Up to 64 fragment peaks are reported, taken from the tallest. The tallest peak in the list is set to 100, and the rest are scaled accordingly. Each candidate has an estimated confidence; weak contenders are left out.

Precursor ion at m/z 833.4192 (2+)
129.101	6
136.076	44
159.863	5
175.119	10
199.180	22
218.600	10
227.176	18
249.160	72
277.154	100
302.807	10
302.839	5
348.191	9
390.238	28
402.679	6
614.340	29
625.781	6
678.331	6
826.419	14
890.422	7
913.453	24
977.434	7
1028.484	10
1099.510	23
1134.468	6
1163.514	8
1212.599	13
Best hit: YLLIADSPDGM(ox)IWR (98%)
Formula: C76H116N18O22S
Intensity explained: 87%
Backbone bonds with an ion: 7 of 13
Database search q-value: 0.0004
Order taken from the database: Y1-L2, A5-D6, P8-D9, G10-W13
Matched peaks:
129.101	6 n/a
136.076	44 Imm-Y
159.863	5 n/a
175.119	10 y(1)
199.180	22 int LL-CO
218.600	10 n/a
227.176	18 int LL
249.160	72 a(2)
277.154	100 b(2)
302.807	10 n/a
302.839	5 n/a
348.191	9 n/a
390.238	28 b(3)
402.679	6 n/a
614.340	29 y(5)-CH4SO
625.781	6 n/a
678.331	6 y(5)
826.419	14 y(7)-CH4SO
890.422	7 y(7)
913.453	24 y(8)-CH4SO
977.434	7 y(8)
1028.484	10 y(9)-CH4SO
1099.510	23 y(10)-CH4SO
1134.468	6 n/a
1163.514	8 y(10)
1212.599	13 y(11)-CH4SO

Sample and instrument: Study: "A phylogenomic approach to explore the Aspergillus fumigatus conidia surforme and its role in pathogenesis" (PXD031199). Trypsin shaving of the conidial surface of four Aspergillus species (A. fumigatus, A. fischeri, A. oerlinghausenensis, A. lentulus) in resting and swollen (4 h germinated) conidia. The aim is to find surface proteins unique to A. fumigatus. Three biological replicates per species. Sample conditions: material: conidial surface peptides (trypsin shaving); medium: potato dextrose agar. The proteins had been digested by trypsin. For these measurements the instrument was Q Exactive HF.